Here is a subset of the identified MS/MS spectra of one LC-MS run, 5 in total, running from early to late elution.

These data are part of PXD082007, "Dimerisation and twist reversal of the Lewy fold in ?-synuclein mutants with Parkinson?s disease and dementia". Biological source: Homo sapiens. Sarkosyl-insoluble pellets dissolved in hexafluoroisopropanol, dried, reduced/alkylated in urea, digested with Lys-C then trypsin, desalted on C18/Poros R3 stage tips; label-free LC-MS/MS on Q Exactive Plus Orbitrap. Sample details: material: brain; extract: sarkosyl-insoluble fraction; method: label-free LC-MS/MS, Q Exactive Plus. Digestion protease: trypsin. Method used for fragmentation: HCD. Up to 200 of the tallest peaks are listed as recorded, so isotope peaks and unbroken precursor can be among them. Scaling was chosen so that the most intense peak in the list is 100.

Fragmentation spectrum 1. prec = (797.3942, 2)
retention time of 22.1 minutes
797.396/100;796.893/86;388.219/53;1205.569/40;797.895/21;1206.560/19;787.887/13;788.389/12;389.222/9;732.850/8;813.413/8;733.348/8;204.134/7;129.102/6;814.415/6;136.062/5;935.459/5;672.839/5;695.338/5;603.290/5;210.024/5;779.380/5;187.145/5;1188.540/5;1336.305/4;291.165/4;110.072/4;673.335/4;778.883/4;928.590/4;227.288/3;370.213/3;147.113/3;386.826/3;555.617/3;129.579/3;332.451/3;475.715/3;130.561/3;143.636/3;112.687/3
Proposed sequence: FTGSHKERFDPSGK picked at isotope +1, 90%
Bonds covered: 6 of 13
Peak labels:
110.072 H immonium
129.102 y1-H2O
147.113 y1
204.134 y2
291.165 y3
370.213 y4-H2O
388.219 y4
389.222 y4 13C
603.290 b10(2+)
672.839 y12(2+)
673.335 y12(2+) 13C
695.338 b12(2+)
787.887 precursor-H2O(2+)
788.389 precursor-H2O(2+) 13C
796.893 precursor(2+)
797.396 precursor(2+) 13C
797.895 precursor(2+) 13C2
935.459 y8
1188.540 b10-NH3
1205.569 b10

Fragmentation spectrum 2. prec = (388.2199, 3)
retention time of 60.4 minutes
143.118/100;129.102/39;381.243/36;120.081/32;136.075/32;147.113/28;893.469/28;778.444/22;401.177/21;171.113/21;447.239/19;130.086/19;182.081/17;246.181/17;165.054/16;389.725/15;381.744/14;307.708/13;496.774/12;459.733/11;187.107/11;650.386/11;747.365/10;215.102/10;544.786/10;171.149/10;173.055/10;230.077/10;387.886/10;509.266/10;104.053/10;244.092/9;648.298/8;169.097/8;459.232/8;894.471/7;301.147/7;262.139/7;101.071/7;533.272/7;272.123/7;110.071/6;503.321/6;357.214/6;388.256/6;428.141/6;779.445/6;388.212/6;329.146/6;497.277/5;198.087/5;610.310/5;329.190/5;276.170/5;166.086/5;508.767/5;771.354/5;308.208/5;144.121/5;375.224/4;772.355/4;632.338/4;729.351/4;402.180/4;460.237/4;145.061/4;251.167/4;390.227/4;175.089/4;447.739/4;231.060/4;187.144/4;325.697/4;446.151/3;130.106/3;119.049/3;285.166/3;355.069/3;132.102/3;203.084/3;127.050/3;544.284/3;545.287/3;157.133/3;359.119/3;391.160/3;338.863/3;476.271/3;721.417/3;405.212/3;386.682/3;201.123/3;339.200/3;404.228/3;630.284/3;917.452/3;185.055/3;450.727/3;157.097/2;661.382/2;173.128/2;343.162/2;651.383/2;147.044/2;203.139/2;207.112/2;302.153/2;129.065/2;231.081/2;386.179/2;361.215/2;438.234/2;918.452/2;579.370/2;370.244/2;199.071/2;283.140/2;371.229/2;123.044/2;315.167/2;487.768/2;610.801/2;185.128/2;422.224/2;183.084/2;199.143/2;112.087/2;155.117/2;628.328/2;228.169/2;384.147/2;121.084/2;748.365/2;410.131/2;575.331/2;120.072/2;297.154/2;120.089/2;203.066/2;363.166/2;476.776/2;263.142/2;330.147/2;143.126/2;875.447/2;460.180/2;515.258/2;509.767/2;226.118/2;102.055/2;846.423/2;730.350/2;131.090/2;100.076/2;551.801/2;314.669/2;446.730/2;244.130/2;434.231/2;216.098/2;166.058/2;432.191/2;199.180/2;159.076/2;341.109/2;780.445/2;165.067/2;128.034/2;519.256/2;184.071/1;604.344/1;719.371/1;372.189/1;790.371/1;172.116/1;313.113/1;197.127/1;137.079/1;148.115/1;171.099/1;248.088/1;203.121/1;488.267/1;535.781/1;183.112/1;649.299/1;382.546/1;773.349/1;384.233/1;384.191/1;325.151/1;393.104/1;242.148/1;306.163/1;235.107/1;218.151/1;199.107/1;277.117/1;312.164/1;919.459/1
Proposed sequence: AVVDGAFKEVK, 99%
Bonds covered: 9 of 10
Peak labels:
101.071 GA-CO internal
102.055 E immonium
120.081 F immonium
121.084 F immonium 13C
129.065 GA internal
129.102 y1-H2O
130.086 y1-NH3
130.106 y1-H2O 13C
131.090 y1-NH3 13C
143.118 a2
144.121 a2 13C
145.061 DG-CO internal
147.113 y1
148.115 y1 13C
171.113 b2
171.149 VV-CO internal
172.116 b2 13C
173.055 DG internal
187.107 VD-CO internal
199.143 VV internal
215.102 VD internal
228.169 y2-H2O
244.092 DGA internal
246.181 y2
272.123 VDG internal
276.170 FK internal
325.697 y5(2+)
343.162 VDGA internal
357.214 y3-H2O
361.215 y6(2+)
375.224 y3
382.546 precursor-NH3(3+)
391.160 DGAF internal
404.228 GAFK internal
405.212 FKE internal
438.234 y8-H2O(2+)
447.239 y8(2+)
447.739 y8(2+) 13C
450.727 b9-NH3(2+)
487.768 y9-H2O(2+)
488.267 y9-H2O(2+) 13C
496.774 y9(2+)
497.277 y9(2+) 13C
503.321 y4
650.386 y5
721.417 y6
778.444 y7
779.445 y7 13C
780.445 y7 13C2
893.469 y8
894.471 y8 13C

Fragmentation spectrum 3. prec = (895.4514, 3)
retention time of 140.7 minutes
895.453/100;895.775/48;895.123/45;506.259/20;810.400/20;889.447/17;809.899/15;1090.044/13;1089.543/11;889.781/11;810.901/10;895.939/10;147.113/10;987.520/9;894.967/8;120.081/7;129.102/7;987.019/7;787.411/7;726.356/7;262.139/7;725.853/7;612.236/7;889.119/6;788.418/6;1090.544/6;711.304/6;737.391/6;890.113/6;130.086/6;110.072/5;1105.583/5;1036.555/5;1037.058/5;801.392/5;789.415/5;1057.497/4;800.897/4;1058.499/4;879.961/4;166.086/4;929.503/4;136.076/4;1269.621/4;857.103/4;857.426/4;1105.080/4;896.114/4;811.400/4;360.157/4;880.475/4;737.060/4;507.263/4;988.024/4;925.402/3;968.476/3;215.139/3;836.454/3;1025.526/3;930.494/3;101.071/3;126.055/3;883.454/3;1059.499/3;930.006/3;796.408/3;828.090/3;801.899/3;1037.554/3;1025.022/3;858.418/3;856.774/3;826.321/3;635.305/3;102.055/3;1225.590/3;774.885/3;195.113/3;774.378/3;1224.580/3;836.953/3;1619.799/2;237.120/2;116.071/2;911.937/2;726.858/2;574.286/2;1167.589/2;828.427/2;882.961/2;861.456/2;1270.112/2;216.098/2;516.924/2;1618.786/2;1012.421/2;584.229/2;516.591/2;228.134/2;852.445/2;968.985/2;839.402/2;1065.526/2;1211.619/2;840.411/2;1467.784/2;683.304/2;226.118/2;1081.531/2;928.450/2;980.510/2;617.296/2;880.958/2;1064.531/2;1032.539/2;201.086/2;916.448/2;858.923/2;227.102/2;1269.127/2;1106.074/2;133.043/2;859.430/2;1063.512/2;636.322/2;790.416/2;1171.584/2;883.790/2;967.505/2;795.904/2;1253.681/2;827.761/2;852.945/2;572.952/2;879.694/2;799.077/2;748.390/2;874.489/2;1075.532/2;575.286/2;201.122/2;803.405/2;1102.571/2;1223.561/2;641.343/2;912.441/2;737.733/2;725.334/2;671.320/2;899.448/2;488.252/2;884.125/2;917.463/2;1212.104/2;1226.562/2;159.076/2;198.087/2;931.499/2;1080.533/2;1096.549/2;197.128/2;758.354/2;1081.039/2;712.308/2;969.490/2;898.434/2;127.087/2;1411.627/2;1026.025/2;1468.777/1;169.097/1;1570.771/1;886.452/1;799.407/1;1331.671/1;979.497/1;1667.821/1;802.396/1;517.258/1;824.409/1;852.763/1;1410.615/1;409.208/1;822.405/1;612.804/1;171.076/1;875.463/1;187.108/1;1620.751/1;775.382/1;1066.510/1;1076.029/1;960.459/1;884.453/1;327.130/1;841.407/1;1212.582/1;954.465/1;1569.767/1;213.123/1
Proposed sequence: DSSGQHVDVSPTSQRLQLLEPFDK picked at isotope +1, 99%
Bonds covered: 15 of 23
Peak labels:
101.071 Q immonium
102.055 E immonium
110.072 H immonium
120.081 F immonium
129.102 y1-H2O
130.086 y1-NH3
147.113 y1
169.097 VS-H2O internal
187.108 VS internal
198.087 SQ-H2O internal
216.098 SQ internal
227.102 EP internal
262.139 y2
360.157 PFD internal
409.208 y3
488.252 y4-H2O
506.259 y4
507.263 y4 13C
612.236 b6
617.296 y5-H2O
635.305 y5
711.304 b7
712.308 b7 13C
748.390 y6
826.321 b8
827.761 y22(3+)
828.090 y22(3+) 13C
828.427 y22(3+) 13C2
836.454 y14(2+)
836.953 y14(2+) 13C
839.402 b16-NH3(2+)
856.774 y23(3+)
857.103 y23(3+) 13C
879.961 y15(2+)
889.119 precursor-H2O(3+)
889.447 precursor-NH3(3+)
889.781 precursor-NH3(3+) 13C
890.113 precursor-NH3(3+) 13C2
911.937 b17(2+)
912.441 b17(2+) 13C
925.402 b9
929.503 y16(2+)
930.006 y16(2+) 13C
968.476 b18(2+)
968.985 b18(2+) 13C
969.490 b18(2+) 13C2
987.019 y17(2+)
987.520 y17(2+) 13C
988.024 y17(2+) 13C2
1012.421 b10
1025.022 b19(2+)
1025.526 b19(2+) 13C
1026.025 b19(2+) 13C2
1036.555 y18(2+)
1037.058 y18(2+) 13C
1037.554 y18(2+) 13C2
1080.533 b20-H2O(2+)
1081.039 b20-H2O(2+) 13C
1081.531 b20-H2O(2+) 13C2
1089.543 b20(2+)
1090.044 b20(2+) 13C
1090.544 b20(2+) 13C2
1105.080 y19(2+)
1105.583 y19(2+) 13C
1269.127 b23(2+)
1269.621 b23(2+) 13C
1270.112 b23(2+) 13C2

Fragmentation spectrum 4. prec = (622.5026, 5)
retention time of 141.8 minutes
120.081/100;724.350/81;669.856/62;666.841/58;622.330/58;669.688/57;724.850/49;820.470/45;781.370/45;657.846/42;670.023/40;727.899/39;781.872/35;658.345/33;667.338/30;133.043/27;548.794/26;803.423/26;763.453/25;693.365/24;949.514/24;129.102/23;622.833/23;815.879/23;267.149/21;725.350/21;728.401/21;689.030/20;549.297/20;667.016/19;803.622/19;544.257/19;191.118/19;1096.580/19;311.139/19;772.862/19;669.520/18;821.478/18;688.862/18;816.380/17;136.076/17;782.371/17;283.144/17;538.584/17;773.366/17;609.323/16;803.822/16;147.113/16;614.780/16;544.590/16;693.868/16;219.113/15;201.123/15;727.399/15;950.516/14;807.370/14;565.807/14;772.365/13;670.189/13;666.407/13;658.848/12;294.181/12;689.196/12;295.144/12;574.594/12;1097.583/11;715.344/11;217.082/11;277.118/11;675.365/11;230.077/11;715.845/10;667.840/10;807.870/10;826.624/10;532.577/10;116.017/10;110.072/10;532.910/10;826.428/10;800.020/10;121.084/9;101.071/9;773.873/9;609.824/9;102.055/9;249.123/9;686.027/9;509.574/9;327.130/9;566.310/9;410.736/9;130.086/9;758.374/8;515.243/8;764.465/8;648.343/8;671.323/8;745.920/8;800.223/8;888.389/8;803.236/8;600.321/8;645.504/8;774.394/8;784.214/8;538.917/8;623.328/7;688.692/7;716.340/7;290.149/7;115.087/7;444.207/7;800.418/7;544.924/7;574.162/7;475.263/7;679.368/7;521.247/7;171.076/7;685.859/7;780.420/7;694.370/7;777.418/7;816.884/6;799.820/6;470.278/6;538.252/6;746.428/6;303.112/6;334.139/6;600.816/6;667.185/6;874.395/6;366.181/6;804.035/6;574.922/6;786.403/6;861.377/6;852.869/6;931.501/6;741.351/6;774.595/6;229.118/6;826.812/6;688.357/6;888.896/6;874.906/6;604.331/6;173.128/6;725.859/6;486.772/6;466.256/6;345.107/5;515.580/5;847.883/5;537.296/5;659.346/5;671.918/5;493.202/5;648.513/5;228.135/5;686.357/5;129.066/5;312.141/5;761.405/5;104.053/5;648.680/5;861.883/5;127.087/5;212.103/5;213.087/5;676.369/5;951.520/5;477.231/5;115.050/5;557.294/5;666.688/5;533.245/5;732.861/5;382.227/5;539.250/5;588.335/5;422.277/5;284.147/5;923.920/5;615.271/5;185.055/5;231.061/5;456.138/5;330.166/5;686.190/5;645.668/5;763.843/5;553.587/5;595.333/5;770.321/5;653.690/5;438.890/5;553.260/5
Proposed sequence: QSRPYRLATGSDDNC[Carbamidomethyl]AAFFEGPPFKFK picked at isotope +2, 99%
Bonds covered: 16 of 26
Peak labels:
101.071 a1
102.055 E immonium
120.081 F immonium
121.084 F immonium 13C
129.102 y1-H2O
130.086 y1-NH3
133.043 C(cam) immonium
136.076 Y immonium
147.113 y1
191.118 AF-CO internal
219.113 AF internal
230.077 DN internal
231.061 DD internal
249.123 FE-CO internal
267.149 FF-CO internal
277.118 FE internal
290.149 AAF internal
294.181 y2
295.144 FF internal
303.112 C[Carbamidomethyl]AA internal
334.139 FEG internal
345.107 DDN internal
366.181 AFF internal
382.227 y6(2+)
410.736 y7(2+)
422.277 y3
466.256 y8-H2O(2+)
470.278 PPFK internal
475.263 y8(2+)
486.772 b8(2+)
521.247 b14(3+)
537.296 b9(2+)
548.794 y9(2+)
549.297 y9(2+) 13C
557.294 b10-NH3(2+)
565.807 b10(2+)
566.310 b10(2+) 13C
574.594 b15(3+)
600.321 b11-H2O(2+)
609.323 b11(2+)
609.824 b11(2+) 13C
657.846 y11(2+)
658.345 y11(2+) 13C
658.848 y11(2+) 13C2
659.346 y11(2+) 13C3
666.841 b12(2+)
667.338 b12(2+) 13C
667.840 b12(2+) 13C2
693.365 y12(2+)
693.868 y12(2+) 13C
694.370 y12(2+) 13C2
715.344 b13-H2O(2+)
715.845 b13-H2O(2+) 13C
716.340 b13-H2O(2+) 13C2
724.350 b13(2+)
724.850 b13(2+) 13C
725.350 b13(2+) 13C2
725.859 b13(2+) 13C3
763.453 y6
772.365 b14-H2O(2+)
772.862 b14-NH3(2+)
773.366 b14-NH3(2+) 13C
773.873 b14-NH3(2+) 13C2
781.370 b14(2+)
781.872 b14(2+) 13C
782.371 b14(2+) 13C2
820.470 y7
821.478 y7 13C
852.869 b15-NH3(2+)
888.389 b16-NH3(2+)
888.896 b16-NH3(2+) 13C
931.501 y8-H2O
949.514 y8
950.516 y8 13C
951.520 y8 13C2
1096.580 y9
1097.583 y9 13C

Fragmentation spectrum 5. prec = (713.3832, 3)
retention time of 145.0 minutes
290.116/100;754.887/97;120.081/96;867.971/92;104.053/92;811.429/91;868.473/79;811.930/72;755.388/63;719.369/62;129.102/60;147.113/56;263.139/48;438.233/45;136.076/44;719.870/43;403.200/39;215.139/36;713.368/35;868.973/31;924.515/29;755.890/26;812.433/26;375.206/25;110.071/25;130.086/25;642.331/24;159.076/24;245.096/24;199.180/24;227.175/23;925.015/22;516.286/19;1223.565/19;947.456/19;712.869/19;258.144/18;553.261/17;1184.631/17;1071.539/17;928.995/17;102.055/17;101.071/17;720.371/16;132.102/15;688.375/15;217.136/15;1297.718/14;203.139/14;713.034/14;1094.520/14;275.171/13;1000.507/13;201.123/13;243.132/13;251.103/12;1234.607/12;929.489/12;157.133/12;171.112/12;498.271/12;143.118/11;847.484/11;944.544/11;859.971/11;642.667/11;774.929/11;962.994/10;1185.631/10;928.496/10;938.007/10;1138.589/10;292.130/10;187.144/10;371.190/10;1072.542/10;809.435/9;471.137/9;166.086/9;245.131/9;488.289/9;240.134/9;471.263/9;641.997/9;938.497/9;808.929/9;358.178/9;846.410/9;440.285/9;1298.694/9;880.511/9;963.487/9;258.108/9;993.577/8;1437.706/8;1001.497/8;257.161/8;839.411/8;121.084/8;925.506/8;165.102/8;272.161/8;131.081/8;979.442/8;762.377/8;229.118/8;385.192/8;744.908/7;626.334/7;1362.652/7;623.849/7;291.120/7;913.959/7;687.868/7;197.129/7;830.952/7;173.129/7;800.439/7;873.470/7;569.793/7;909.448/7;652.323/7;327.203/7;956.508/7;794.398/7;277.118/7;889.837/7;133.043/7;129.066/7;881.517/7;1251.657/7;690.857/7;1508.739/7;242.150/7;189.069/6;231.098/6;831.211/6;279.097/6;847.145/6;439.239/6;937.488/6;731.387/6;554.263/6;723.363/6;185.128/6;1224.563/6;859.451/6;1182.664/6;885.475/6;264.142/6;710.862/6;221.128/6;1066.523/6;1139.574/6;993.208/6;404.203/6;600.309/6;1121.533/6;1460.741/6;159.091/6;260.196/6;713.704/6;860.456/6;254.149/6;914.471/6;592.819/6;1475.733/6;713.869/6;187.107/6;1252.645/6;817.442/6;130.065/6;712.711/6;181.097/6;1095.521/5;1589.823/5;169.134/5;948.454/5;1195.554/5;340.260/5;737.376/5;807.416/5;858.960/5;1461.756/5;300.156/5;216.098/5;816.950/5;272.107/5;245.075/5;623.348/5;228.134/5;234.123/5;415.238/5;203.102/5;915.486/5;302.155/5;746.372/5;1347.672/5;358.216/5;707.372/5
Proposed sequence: TGMILLAGEITSRAAVDYQK picked at isotope +1, 99%
Bonds covered: 16 of 19
Peak labels:
101.071 Q immonium
102.055 E immonium
104.053 M immonium
129.066 AG internal
129.102 y1-H2O
130.086 y1-NH3
131.081 a2
136.076 Y immonium
143.118 AV-CO internal
147.113 y1
157.133 LA-CO internal
159.076 b2
171.112 AV internal
185.128 LA internal
187.144 IT-CO internal
189.069 GM internal
197.129 IT-H2O internal
199.180 IL-CO internal
215.139 IT internal
217.136 MI-CO internal
227.175 IL internal
242.150 LAG internal
243.132 EI internal
245.131 MI internal
251.103 DY-CO internal
257.161 y2-H2O
258.108 AGE internal
258.144 y2-NH3
272.107 b3-H2O
275.171 y2
279.097 DY internal
290.116 b3
291.120 b3 13C
292.130 YQ internal
300.156 GEI internal
302.155 GMI internal
340.260 ILL internal
358.216 MIL internal
371.190 LAGE internal
375.206 a4
385.192 b4-H2O
403.200 b4
404.203 b4 13C
415.238 GMIL internal
438.233 y3
439.239 y3 13C
488.289 a5
498.271 b5-H2O
516.286 b5
553.261 y4
554.263 y4 13C
569.793 y10(2+)
626.334 y11(2+)
652.323 y5
690.857 y12(2+)
707.372 precursor-NH3(3+)
710.862 y13-NH3(2+)
719.369 y13(2+)
719.870 y13(2+) 13C
720.371 y13(2+) 13C2
723.363 y6
746.372 y14-NH3(2+)
754.887 y14(2+)
755.388 y14(2+) 13C
755.890 y14(2+) 13C2
794.398 y7
811.429 y15(2+)
811.930 y15(2+) 13C
812.433 y15(2+) 13C2
858.960 y16-H2O(2+)
859.451 y16-NH3(2+)
867.971 y16(2+)
868.473 y16(2+) 13C
868.973 y16(2+) 13C2
924.515 y17(2+)
925.015 y17(2+) 13C
1138.589 y10
1251.657 y11